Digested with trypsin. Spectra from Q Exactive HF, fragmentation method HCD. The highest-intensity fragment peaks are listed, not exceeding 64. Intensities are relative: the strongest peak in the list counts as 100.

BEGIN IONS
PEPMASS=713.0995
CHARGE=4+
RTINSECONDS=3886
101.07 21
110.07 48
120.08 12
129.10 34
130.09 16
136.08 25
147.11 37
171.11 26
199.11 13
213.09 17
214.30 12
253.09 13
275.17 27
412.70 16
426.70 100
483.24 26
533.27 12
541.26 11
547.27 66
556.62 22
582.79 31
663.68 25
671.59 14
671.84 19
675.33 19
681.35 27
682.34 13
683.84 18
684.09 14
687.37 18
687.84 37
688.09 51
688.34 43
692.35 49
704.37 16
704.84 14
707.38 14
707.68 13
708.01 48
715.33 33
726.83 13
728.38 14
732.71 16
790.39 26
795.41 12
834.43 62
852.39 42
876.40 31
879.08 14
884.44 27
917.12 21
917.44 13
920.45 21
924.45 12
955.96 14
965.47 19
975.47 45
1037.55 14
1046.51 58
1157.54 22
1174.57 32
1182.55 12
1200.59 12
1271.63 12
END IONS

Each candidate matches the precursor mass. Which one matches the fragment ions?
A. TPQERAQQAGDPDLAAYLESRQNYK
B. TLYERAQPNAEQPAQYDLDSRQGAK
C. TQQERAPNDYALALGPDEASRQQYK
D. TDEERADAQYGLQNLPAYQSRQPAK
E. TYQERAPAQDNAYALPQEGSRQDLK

Candidate A, TPQERAQQAGDPDLAAYLESRQNYK. Ion types: b and y; matched: 15 for A, 3 for B, 1 for C, 1 for D and 2 for E.

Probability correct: 99%
Assigned peaks: 101.07 [immonium Q], 129.10 [y1-H2O], 130.09 [y1-NH3], 136.08 [immonium Y], 147.11 [y1], 171.11 [a2], 199.11 [b2], 556.62 [y14+++], 671.84 [y11++], 687.84 [y24++++], 688.09 [y24++++ M+1], 688.34 [y24++++ M+2], 728.38 [y12++], 795.41 [y6], 834.43 [y14++], 884.44 [y23+++], 920.45 [y16++], 924.45 [y7], 955.96 [y17++], 1037.55 [y8], 1182.55 [b11], 1200.59 [y9], 1271.63 [y10]